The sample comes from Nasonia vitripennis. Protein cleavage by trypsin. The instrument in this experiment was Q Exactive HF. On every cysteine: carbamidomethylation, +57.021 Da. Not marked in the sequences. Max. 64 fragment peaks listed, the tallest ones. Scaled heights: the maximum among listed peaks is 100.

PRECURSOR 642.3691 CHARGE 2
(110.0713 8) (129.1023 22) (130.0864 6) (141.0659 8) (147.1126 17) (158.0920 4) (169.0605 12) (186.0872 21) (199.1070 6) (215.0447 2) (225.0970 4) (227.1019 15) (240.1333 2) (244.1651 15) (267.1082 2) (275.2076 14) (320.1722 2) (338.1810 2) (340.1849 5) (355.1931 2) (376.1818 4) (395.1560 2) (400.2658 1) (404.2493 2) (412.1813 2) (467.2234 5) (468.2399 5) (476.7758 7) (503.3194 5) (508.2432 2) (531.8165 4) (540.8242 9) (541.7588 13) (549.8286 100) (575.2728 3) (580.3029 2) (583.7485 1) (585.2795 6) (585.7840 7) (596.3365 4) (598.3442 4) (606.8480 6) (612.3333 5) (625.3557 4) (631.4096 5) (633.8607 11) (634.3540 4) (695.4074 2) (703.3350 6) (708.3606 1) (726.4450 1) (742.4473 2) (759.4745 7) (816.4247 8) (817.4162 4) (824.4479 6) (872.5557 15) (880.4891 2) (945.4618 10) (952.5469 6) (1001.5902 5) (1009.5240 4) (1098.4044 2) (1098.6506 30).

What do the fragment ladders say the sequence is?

With a charge of 2+, the precursor at m/z 642.3691 amounts to 1282.724 Da as a neutral molecule.

The y-ion series, read from the C-terminus, with a start of 19.018 (water plus a proton):
y1 147.1126: +128.0948 = K
y2 275.2076: +128.0950 = K
y3 404.2493: +129.0417 = E
y4 503.3194: +99.0701 = V
y5 631.4096: +128.0902 = K
y6 759.4745: +128.0649 = Q
y7 872.5557: +113.0812 = L/I
y8 1001.5902: +129.0345 = E
y9 1098.6506: +97.0604 = P
Beyond the last y ion, up to the whole peptide (MH+): 185.08 = a gap (could be A + N, or G + Q, in either order)

b series, read from the N-terminus, starting from a proton (1.007):
b2 186.0872: +185.0799 = a gap (could be A + N, or G + Q, in either order)
b4 412.1813: +226.0941 = a gap (could be E + P, in either order)
b ion 880.4891: +468.3078 = a gap of unknown composition
b ion 1009.5240: +129.0349 = E
Delta mass, final b ion to full peptide (MH+ minus water): 256.20 = possibly K + K

Combined: <gap 185.0799>PELQKVEKK. These steps give only the mass of each gap. Any L could be I.

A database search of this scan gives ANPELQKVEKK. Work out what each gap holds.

The gap of 185.0799 is AN, calculated 185.080.
Whole peptide: calculated 1282.725 Da, measured 1282.724.

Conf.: near certain, 99%
Fragment annotation: y1-H2O 129.1023; y1-NH3 130.0864; y1 147.1126; a2 158.0920; b2-NH3 169.0605; b2 186.0872; internal PE-CO 199.1070; internal PE 227.1019; y2 275.2076; internal PEL 340.1849; b4-NH3 395.1560; y3 404.2493; b4 412.1813; y4 503.3194; b5-NH3 508.2432; y9-H2O^2 540.8242; y9^2 549.8286; internal PELQK 596.3365; y10-NH3^2 598.3442; y10^2 606.8480; y5 631.4096; p-NH3^2 633.8607; internal PELQKV 695.4074; y6-NH3 742.4473; y6 759.4745; y7 872.5557; b8 880.4891; y8 1001.5902; b9 1009.5240; y9 1098.6506
Likely co-fragmented peptide: ISHELQAQNDK [z=2] - b3 338.1810; y3 376.1818; b4 467.2234; y6 703.3350; y7 816.4247; y8 945.4618